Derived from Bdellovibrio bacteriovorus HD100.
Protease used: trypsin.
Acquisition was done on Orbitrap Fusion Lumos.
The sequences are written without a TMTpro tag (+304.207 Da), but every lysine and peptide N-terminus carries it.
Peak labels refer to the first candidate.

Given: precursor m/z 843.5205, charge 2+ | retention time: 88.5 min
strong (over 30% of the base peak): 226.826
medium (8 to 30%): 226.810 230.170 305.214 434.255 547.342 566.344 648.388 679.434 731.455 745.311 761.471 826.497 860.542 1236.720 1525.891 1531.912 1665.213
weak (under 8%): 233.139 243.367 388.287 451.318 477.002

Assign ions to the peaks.
451.318 = y1, 566.344 = y2, 679.434 = y3, 826.497 = y4, 434.255 = b1, 547.342 = b2, 648.388 = b3, 761.471 = b4, 860.542 = b5, 305.214 = tag ion

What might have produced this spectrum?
{"ELTLVFLDK": "99%"}

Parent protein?
Endoribonuclease YbeY (ybeY, Q6MMY3), residues 43 to 51.